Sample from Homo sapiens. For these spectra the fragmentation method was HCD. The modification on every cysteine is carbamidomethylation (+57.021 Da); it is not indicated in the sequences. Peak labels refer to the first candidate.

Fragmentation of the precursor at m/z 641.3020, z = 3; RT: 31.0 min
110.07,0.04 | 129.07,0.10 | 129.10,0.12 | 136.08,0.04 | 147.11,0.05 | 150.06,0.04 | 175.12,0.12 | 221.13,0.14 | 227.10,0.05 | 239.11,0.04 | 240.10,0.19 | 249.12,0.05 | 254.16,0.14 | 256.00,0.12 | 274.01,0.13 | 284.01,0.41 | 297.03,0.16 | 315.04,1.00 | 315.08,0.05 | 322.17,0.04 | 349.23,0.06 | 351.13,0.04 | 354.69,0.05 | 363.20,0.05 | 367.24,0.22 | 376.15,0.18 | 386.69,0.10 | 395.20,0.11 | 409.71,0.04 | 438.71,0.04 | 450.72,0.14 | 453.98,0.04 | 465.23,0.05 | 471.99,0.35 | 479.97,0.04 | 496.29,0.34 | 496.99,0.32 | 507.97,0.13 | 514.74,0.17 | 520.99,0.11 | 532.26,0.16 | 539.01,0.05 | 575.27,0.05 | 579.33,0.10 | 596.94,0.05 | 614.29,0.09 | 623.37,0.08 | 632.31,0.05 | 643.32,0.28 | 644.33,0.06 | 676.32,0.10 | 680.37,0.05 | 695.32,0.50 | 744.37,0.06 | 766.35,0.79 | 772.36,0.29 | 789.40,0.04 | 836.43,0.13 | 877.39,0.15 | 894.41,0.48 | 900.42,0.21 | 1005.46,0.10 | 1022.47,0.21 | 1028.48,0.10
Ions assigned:
y1 150.06
y3 376.15
y4 532.26
y5 695.32
y6 766.35
y7 894.41
y8 1022.47
b2 254.16
b3 367.24
b4 496.29
b5 643.32
b5^2 322.17
b6 772.36
b6^2 386.69
b7 900.42
b7^2 450.72
b8 1028.48
b8^2 514.74
b10^2 614.29
y7-NH3 877.39
y7-H2O^2 438.71
y8-NH3 1005.46
b3-H2O 349.23
b3-H2O^2 175.12
a6 744.37
int(PE) 227.10
Imm-Y 136.08
Peptide: RPLEM[Oxidation]EQQQAYRPEM
Certainty: very high, 99%
PTMs: oxidation on M5
Formula: C80H128N24O27S2
Precursor mass error: +1.0 ppm
Explained intensity: 52%
Protein match: Heterogeneous nuclear ribonucleoprotein U-like protein 1 (HNRNPUL1, Q9BUJ2)
Residues: 127-141
Neutral mass: 1920.884 Da
Order not fixed by the main ion series: R1-P2, P13-E14